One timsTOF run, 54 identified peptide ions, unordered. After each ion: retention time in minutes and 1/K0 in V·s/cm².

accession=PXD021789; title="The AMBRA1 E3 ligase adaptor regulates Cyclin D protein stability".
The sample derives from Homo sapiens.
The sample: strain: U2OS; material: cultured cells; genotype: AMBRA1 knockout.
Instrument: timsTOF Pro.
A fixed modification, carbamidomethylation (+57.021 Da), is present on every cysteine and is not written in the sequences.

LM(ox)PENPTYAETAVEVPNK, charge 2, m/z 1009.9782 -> 1/K0 1.181, RT 18.1 min
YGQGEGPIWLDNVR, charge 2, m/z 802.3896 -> 1/K0 1.049, RT 22.6 min
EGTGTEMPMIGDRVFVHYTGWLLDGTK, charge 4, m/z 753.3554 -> 1/K0 0.985, RT 32.3 min
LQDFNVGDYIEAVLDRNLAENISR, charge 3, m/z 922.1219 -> 1/K0 1.017, RT 39.1 min
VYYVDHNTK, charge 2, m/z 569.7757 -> 1/K0 0.893, RT 3.7 min
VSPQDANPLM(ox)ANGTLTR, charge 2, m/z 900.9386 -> 1/K0 1.102, RT 17.1 min
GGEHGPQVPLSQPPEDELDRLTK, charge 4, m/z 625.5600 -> 1/K0 0.915, RT 20.6 min
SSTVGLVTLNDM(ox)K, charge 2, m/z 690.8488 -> 1/K0 0.986, RT 16.5 min
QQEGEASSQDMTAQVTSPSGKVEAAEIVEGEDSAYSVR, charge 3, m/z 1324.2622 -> 1/K0 1.155, RT 22.1 min
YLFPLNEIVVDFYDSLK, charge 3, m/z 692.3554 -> 1/K0 0.946, RT 46.0 min
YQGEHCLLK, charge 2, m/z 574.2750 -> 1/K0 0.920, RT 7.1 min
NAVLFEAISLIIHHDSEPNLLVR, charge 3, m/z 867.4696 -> 1/K0 1.043, RT 39.9 min
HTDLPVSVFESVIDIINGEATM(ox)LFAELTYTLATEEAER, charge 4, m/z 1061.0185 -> 1/K0 1.208, RT 47.3 min
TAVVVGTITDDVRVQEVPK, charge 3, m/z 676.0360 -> 1/K0 0.952, RT 21.1 min
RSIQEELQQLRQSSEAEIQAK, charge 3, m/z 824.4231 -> 1/K0 1.027, RT 22.8 min
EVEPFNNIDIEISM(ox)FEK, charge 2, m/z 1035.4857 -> 1/K0 1.191, RT 31.1 min
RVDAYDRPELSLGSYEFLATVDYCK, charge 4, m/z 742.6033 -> 1/K0 1.024, RT 28.1 min
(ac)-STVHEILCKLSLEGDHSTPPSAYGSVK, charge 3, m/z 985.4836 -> 1/K0 1.160, RT 27.3 min
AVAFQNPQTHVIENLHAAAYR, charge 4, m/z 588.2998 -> 1/K0 0.872, RT 19.9 min
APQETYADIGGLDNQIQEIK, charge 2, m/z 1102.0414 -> 1/K0 1.215, RT 23.3 min
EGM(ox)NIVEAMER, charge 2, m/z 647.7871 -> 1/K0 0.940, RT 16.0 min
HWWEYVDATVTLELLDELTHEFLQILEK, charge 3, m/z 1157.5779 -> 1/K0 1.149, RT 47.2 min
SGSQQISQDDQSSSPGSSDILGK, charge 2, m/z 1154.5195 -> 1/K0 1.215, RT 13.3 min
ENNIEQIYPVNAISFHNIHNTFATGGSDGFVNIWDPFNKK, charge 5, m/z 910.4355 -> 1/K0 1.101, RT 34.0 min
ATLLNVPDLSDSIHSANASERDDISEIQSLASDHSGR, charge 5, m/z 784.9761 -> 1/K0 1.036, RT 28.4 min
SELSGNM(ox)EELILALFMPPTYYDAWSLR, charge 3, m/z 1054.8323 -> 1/K0 1.098, RT 45.3 min
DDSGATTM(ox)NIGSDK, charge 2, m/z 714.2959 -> 1/K0 0.965, RT 4.0 min
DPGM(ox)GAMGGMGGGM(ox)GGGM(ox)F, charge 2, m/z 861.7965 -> 1/K0 1.062, RT 17.8 min
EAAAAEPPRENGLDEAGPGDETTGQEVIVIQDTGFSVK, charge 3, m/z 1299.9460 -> 1/K0 1.142, RT 24.8 min
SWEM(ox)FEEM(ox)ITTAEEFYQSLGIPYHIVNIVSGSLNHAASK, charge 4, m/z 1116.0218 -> 1/K0 1.216, RT 45.9 min
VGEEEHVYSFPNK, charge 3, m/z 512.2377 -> 1/K0 0.859, RT 12.9 min
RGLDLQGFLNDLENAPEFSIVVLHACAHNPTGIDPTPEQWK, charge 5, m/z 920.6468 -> 1/K0 1.048, RT 40.3 min
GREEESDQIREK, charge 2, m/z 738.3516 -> 1/K0 0.988, RT 10.0 min
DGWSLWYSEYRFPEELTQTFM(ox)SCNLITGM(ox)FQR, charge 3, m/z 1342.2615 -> 1/K0 1.210, RT 39.6 min
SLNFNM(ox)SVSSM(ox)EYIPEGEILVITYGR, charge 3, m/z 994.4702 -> 1/K0 1.181, RT 33.2 min
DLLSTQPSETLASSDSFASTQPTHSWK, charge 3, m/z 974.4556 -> 1/K0 1.192, RT 23.2 min
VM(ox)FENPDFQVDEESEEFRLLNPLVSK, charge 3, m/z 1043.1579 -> 1/K0 1.111, RT 32.1 min
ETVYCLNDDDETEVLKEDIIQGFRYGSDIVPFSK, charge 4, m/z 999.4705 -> 1/K0 1.152, RT 36.1 min
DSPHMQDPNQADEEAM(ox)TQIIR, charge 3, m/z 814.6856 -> 1/K0 0.950, RT 15.9 min
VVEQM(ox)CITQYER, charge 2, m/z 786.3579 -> 1/K0 1.038, RT 12.9 min
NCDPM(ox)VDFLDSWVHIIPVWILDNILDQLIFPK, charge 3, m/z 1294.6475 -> 1/K0 1.195, RT 47.3 min
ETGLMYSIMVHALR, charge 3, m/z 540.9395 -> 1/K0 0.869, RT 28.8 min
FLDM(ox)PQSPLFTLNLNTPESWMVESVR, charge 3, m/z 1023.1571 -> 1/K0 1.084, RT 38.6 min
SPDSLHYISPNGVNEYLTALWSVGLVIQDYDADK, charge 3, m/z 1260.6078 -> 1/K0 1.144, RT 43.7 min
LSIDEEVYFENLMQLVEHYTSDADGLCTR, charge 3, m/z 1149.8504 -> 1/K0 1.143, RT 43.8 min
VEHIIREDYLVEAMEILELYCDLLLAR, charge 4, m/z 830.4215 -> 1/K0 1.023, RT 46.9 min
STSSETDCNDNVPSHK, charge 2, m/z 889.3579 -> 1/K0 1.082, RT 0.6 min
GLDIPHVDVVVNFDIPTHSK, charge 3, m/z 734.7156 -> 1/K0 1.010, RT 28.1 min
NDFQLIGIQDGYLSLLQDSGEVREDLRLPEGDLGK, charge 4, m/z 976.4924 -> 1/K0 1.097, RT 37.0 min
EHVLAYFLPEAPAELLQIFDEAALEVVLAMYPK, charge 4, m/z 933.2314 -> 1/K0 1.099, RT 47.2 min
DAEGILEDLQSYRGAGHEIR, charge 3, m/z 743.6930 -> 1/K0 0.990, RT 24.2 min
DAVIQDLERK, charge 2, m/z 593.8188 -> 1/K0 0.919, RT 13.6 min
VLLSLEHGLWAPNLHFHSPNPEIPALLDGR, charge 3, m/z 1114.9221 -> 1/K0 1.197, RT 32.1 min
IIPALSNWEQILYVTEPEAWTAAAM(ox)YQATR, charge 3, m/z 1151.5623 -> 1/K0 1.137, RT 42.7 min